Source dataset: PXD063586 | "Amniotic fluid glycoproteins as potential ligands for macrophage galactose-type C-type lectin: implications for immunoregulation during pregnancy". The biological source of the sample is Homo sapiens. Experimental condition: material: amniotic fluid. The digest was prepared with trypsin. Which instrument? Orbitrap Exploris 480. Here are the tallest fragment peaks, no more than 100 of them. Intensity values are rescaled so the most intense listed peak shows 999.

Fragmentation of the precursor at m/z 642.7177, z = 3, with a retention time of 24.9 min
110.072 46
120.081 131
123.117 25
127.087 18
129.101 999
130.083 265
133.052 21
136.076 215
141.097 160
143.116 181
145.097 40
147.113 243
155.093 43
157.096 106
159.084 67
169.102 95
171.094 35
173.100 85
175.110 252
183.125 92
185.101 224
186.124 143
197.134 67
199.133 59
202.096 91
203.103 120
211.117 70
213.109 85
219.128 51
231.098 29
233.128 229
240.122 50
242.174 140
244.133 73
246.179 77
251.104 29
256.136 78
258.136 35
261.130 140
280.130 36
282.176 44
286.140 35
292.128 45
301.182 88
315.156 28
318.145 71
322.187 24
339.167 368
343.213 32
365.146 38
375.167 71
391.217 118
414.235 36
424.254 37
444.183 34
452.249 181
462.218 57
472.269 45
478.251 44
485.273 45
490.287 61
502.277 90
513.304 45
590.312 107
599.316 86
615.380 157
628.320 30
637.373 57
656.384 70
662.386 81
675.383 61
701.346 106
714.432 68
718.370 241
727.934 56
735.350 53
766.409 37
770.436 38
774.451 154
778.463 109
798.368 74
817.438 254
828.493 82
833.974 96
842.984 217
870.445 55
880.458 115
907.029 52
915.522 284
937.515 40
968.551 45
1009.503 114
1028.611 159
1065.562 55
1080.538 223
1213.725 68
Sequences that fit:
1) LKETIQK[+57.0215]LSNVLQQVK | moderate, 75%
Precursor neutral mass: 1925.131 Da
Annotation:
y1-H2O	129.101
y1	147.113
y2	246.179
b4	472.269
y4-NH3	485.273
y5	615.380
b11++	656.384
y11-H2O++	662.386
y12++	727.934
y13++	778.463
y7	828.493
y14-H2O++	833.974
y14++	842.984
y15++	907.029
y8	915.522
y9	1028.611
y10	1213.725